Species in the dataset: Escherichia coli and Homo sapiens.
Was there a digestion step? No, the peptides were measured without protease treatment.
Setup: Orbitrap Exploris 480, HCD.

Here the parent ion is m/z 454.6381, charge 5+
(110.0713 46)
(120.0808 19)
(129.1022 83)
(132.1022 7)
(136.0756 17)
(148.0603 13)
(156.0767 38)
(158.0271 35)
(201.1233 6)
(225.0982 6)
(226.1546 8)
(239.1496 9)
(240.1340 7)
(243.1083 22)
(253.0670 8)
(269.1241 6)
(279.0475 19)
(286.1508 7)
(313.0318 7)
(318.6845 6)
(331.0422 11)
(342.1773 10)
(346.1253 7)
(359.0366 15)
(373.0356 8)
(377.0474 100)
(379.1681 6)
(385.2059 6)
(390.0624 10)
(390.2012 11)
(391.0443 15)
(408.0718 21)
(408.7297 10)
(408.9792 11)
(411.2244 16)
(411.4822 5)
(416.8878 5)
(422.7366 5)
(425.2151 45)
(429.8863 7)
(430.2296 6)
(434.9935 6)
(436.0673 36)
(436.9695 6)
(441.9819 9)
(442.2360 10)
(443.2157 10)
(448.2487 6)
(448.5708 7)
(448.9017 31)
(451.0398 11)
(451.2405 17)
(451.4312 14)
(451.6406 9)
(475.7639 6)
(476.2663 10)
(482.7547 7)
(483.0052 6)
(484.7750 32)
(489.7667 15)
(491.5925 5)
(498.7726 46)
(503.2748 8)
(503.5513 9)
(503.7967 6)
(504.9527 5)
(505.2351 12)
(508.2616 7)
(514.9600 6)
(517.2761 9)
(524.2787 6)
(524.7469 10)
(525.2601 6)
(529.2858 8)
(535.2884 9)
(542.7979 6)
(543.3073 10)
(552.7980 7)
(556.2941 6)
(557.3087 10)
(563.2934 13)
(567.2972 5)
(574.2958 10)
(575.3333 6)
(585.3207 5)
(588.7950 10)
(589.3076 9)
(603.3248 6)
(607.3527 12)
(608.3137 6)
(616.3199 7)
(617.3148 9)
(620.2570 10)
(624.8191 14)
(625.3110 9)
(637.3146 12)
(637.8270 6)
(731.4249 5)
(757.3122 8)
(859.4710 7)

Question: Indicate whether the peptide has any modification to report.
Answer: None to report.

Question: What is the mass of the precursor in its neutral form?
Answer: Applying (m/z − 1.00728) × 5 yields 2268.154 Da.

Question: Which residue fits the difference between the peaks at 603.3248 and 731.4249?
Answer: Here the gap is 128.1001, a match for lysine (K) with its residue mass of 128.0950.

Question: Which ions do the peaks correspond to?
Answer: 156.0767 y1 +H; 243.1083 y2 +S; 342.1773 y3 +V; 505.2351 y4 +Y; 620.2570 y5 +D; 757.3122 y6 +H; 379.1681 y6++; 443.2157 y7++ +K; 524.7469 y8++ +Y; 588.7950 y9++ +K; 637.3146 y10++ +P; 425.2151 y10+++; 556.2941 y13+++ +KQH; 286.1508 b2 +ER; 603.3248 b5 +IGF; 731.4249 b6 +K; 859.4710 b7 +Q; 498.7726 b8++ +H; 504.9527 b12+++; 225.0982 y2-H2O; 269.1241 b2-NH3; 585.3207 b5-H2O; 489.7667 b8-H2O++; 575.3333 a5; 451.0398 p-H2O^5; 451.2405 p-NH3^5; 110.0713 immonium H; 120.0808 immonium F; 136.0756 immonium Y

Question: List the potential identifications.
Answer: ERIGFKQHPKYKHDYVSH
Confidence: near certain, 99%

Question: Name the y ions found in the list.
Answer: y1, y2, y3, y4, y5, y6, y7, y8, y9, y10 and y13.

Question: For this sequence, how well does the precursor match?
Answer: The mass error is -0.5 ppm, as the calculated m/z is 454.6383.